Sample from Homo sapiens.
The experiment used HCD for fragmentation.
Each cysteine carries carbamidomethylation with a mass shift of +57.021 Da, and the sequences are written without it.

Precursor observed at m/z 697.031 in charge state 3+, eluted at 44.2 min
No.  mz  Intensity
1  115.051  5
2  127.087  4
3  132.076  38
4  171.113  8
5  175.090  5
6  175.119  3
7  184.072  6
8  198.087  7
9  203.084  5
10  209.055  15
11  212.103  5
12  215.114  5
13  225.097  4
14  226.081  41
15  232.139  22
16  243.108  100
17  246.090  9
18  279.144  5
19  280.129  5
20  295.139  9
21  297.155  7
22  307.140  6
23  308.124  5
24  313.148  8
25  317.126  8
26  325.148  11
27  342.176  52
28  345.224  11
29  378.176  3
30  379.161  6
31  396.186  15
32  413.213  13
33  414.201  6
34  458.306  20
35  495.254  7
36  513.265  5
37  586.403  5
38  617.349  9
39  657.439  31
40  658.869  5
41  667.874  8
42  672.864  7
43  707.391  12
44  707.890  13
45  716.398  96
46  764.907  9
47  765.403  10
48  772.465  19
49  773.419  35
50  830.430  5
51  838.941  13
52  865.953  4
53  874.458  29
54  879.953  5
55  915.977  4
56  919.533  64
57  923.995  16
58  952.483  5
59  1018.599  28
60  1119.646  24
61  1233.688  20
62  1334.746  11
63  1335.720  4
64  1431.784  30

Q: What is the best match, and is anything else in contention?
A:
  NQVAMNPTNTVFDAKRLIG: 99%

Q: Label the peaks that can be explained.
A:
ion	m/z
b2	243.108
y13 2+	716.398
y8	919.533
b3	342.176
b2-NH3	226.081
y14 2+	773.419
y6	657.439
y13	1431.784
y16 2+	874.458
y9	1018.599
y10	1119.646
y4	458.306
y11	1233.688
y7	772.465
y17 2+	923.995
b4-NH3	396.186
b4	413.213
y13-NH3 2+	707.890
y15 2+	838.941
y13-H2O 2+	707.391
b3-NH3	325.148
y12	1334.746
y14-NH3 2+ M+1	765.403
y14-NH3 2+	764.907
y11 2+	617.349
MN internal	246.090
NPT-H2O internal	295.139
NPT internal	313.148
AMN internal	317.126
y12 2+	667.874
y2-H2O	171.113
AM internal	203.084
y5	586.403
NP internal	212.103
AM-CO internal	175.090
y12-H2O 2+	658.869
y15-NH3 2+	830.430
a2	215.114
PTNTV internal	513.265
y16-NH3 2+	865.953
b2-H2O	225.097

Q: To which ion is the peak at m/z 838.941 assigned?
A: The ion y15 2+ accounts for m/z 838.941: the last 15 residues (MNPTNTVFDAKRLIG), charge 2+.

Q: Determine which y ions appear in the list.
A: y4, y5, y6, y7, y8, y9, y10, y11, y12, y13, y14, y15, y16 and y17.

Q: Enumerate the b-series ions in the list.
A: b2, b3 and b4.

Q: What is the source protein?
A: Heat shock cognate 71 kDa protein (HSPA8, P11142), residues 57 to 75.